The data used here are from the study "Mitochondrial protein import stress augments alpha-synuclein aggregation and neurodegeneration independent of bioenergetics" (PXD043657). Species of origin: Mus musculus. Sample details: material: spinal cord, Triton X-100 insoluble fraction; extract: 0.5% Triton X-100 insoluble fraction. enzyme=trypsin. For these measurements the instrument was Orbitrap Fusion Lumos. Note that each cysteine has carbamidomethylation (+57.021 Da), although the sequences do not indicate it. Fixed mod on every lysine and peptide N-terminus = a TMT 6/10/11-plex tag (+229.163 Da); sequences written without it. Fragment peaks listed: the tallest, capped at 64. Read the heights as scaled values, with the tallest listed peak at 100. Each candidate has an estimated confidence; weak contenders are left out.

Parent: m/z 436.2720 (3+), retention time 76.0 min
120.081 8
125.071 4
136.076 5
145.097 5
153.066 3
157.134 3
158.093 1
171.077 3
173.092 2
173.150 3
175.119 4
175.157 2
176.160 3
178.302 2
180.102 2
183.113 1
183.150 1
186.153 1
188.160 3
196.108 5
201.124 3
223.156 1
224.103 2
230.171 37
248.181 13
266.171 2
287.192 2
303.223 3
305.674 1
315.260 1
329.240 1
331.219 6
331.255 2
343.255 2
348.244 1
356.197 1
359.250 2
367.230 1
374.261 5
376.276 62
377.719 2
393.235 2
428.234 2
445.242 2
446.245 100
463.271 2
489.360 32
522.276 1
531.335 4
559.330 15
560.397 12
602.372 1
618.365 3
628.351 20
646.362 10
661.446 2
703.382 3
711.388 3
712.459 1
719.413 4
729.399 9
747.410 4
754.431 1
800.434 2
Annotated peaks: 376.28 -> y1, 489.36 -> y2, 560.40 -> y3, 661.45 -> y4, 331.22 -> b1, 446.25 -> b2, 559.33 -> b3, 646.36 -> b4, 747.41 -> b5, 359.25 -> y1-NH3, 428.23 -> b2-H2O, 628.35 -> b4-H2O, 729.40 -> b5-H2O, 800.43 -> b6-H2O, 303.22 -> a1, 531.34 -> a3, 618.37 -> a4, 719.41 -> a5, 145.10 -> internal TA-CO, 173.09 -> internal TA, 183.11 -> internal IS-H2O, 201.12 -> internal IS, 230.17 -> whole tag
Peptide: TDISTALK
Match probability: 98%
Alternative assignments: -
Formula: C52[13C]8H105N11[15N]2O18
Calculated monoisotopic mass: 1305.7910 Da
Precursor error: +2.5 ppm
Bond coverage: 7 of 7
Measured neutral mass: 1305.794 Da